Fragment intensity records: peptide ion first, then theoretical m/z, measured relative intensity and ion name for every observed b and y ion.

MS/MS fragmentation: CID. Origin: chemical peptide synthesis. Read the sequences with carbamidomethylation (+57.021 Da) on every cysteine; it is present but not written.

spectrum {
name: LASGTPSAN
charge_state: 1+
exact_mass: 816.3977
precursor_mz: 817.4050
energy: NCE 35
m/z|intensidad|asignación
388.1827|1000|y4
633.2839|170|y7
685.3515|160|b8
489.2303|50|y5
704.3210|50|y8
430.2296|40|b5
527.2824|30|b6
614.3144|30|b7
546.2518|20|y6
}

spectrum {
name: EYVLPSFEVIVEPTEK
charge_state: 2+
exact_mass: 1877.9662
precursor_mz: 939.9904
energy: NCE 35
m/z|intensidad|asignación
1374.7151|1000|y12
687.8612|170|y12^2
744.4033|150|y13^2
392.1816|120|b3
474.2558|120|y4
603.2985|100|y5
1487.7992|100|y13
702.3668|90|y6
815.4509|90|y7
1405.7250|90|b12
1276.6824|80|b11
505.2657|70|b4
1043.5619|70|y9
914.5193|60|y8
1277.6624|60|y11
1064.5299|50|b9
1177.6140|40|b10
293.1132|30|b2
1190.6304|30|y10
836.4189|20|b7
1586.8676|20|y14
965.4615|10|b8
}

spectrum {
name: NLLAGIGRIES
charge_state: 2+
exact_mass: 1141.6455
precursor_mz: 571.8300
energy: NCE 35
m/z|intensidad|asignación
519.3087|1000|b10^2
802.4418|460|y8
731.4046|420|y7
341.2183|300|b3
908.5676|250|b9
561.2991|220|y5
915.5258|220|y9
412.2554|200|b4
795.4835|160|b8
582.3610|150|b6
228.1343|90|b2
504.2776|70|y4
674.3832|70|y6
469.2769|60|b5
454.7874|50|b9^2
458.2665|50|y9^2
348.1765|40|y3
398.2454|40|b8^2
235.0925|30|y2
514.8086|30|y10^2
639.3824|20|b7
1037.6102|20|b10
}

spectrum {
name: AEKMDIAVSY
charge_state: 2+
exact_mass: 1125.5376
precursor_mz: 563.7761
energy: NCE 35
m/z|intensidad|asignación
858.4390|1000|b8
269.1132|700|y2
688.3334|220|b6
945.4710|200|b9
759.3705|190|b7
473.2391|150|b9^2
182.0812|140|y1
439.2187|130|y4
344.6703|80|b6^2
368.1816|80|y3
926.4652|70|y8
429.7231|40|b8^2
575.2494|40|b5
552.3028|30|y5
798.3702|30|y7
201.0870|20|b2
329.1819|10|b3
}

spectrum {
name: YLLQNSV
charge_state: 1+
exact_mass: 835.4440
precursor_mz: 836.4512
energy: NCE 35
m/z|intensidad|asignación
560.3038|1000|y5
719.3723|570|b6
632.3402|280|b5
518.2973|210|b4
447.2198|150|y4
277.1547|90|b2
390.2387|90|b3
673.3879|50|y6
319.1612|40|y3
}

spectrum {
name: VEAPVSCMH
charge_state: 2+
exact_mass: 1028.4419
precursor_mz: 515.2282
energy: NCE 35
m/z|intensidad|asignación
730.3011|1000|y6
801.3382|760|y7
401.1727|690|y7^2
229.1183|620|b2
300.1554|440|b3
365.6542|240|y6^2
534.1799|130|y4
496.2766|60|b5
633.2484|50|y5
447.1479|40|y3
397.2082|20|b4
465.6940|20|y8^2
583.3086|20|b6
930.3808|20|y8
156.0768|10|y1
287.1172|10|y2
874.3798|10|b8
}

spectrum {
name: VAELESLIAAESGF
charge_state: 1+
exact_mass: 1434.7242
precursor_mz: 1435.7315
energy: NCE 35
m/z|intensidad|asignación
1126.5990|1000|b11
1213.6311|520|b12
997.5565|490|b10
926.5193|420|b9
855.4822|370|b8
1270.6525|310|b13
742.3981|120|b7
694.3406|40|y7
894.4567|20|y9
1265.6260|20|y12
542.2820|10|b5
}

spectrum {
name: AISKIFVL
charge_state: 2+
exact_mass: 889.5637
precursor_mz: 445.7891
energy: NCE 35
m/z|intensidad|asignación
706.4498|1000|y6
759.4763|490|b7
185.1284|250|b2
380.2418|110|b7^2
660.4079|100|b6
132.1019|70|y1
231.1703|60|y2
513.3395|40|b5
378.2387|30|y3
619.4178|30|y5
400.2554|20|b4
410.2706|20|y7^2
491.3228|20|y4
272.1605|10|b3
}